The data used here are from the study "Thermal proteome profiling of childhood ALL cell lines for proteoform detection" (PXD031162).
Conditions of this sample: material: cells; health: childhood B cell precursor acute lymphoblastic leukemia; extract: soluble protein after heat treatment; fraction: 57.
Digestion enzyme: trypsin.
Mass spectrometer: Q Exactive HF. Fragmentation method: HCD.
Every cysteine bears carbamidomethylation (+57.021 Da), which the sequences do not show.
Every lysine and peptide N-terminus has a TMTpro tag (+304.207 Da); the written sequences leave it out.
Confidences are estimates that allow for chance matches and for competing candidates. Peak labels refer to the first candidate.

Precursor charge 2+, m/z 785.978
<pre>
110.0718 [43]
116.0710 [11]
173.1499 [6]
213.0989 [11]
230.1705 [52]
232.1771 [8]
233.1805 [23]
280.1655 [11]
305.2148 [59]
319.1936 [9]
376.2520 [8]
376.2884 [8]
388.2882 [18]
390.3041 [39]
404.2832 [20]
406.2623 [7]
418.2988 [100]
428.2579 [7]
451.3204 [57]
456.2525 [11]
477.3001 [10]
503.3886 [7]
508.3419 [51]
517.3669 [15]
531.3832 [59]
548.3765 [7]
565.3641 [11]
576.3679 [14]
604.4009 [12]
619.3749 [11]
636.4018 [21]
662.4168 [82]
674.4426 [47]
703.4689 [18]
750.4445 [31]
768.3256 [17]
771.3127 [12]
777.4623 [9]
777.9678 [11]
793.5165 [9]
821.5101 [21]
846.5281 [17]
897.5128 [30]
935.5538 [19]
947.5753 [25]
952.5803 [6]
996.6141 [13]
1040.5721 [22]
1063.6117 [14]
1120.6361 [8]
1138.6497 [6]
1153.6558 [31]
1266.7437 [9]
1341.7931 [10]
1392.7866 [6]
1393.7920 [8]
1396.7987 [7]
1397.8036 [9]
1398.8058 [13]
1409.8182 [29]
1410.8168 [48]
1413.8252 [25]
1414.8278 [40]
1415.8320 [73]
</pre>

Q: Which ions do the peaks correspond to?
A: 451.3204: y(1) +K, 508.3419: y(2) +G, 636.4018: y(3) +Q, 750.4445: y(4) +N, 897.5128: y(5) +F, 1040.5721: y(6) +E(+14.02), 1153.6558: y(7) +L, 418.2988: b(1) +L, 531.3832: b(2) +L, 674.4426: b(3) +E(+14.02), 821.5101: b(4) +F, 935.5538: b(5) +N, 1063.6117: b(6) +Q, 1120.6361: b(7) +G, 619.3749: y(3)-NH3, 390.3041: a(1), 503.3886: a(2), 793.5165: a(4), 777.4623: p-NH3++, 305.2148: cleaved tag, 777.9678: p-NH3++ isotope

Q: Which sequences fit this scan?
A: {"LLE(+14.02)FNQGK": 0.90}

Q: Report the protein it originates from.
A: Glycine--tRNA ligase (GARS1, P41250), residues 311 to 318.

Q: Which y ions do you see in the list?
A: y1, y2, y3, y4, y5, y6 and y7.